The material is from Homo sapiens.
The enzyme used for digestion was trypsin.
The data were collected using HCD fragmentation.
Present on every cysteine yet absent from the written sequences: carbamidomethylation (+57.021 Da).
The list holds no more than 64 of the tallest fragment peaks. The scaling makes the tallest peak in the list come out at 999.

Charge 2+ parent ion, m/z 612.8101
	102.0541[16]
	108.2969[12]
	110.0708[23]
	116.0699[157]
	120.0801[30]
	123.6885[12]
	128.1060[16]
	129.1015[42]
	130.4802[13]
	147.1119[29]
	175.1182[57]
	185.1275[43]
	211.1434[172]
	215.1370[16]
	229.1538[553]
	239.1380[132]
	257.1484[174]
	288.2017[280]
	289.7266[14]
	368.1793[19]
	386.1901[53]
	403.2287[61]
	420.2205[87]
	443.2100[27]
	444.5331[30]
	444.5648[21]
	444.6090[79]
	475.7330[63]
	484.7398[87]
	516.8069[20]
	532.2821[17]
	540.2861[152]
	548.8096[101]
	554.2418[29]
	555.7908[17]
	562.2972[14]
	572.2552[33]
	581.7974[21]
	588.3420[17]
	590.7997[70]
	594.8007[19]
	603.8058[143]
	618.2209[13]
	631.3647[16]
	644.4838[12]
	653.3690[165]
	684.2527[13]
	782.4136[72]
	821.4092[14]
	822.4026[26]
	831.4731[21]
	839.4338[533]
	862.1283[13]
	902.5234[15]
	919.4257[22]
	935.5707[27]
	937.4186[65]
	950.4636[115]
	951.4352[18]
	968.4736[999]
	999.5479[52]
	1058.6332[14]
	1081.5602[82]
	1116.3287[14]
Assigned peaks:
175.1182 → y1
288.2017 → y2
403.2287 → y3
540.2861 → y4
653.3690 → y5
782.4136 → y6
839.4338 → y7
420.2205 → y7(2+)
968.4736 → y8
484.7398 → y8(2+)
1081.5602 → y9
257.1484 → b2
386.1901 → b3
443.2100 → b4
572.2552 → b5
822.4026 → b7
937.4186 → b8
950.4636 → y8-H2O
475.7330 → y8-H2O(2+)
532.2821 → y9-H2O(2+)
239.1380 → b2-H2O
368.1793 → b3-H2O
554.2418 → b5-H2O
116.0699 → a1
229.1538 → a2
603.8058 → p-H2O(2+)
102.0541 → Imm-E
110.0708 → Imm-H
Putative IDs:
1. [Acetyl]-TLEGELHDLR (very high)
Modifications: acetylation on the N-terminus; Calculated monoisotopic mass: 1223.6146 Da; Share of listed intensity explained: 80%; Protein match: Prelamin-A/C (LMNA, P02545); Residues: 157-166; Organism: Homo sapiens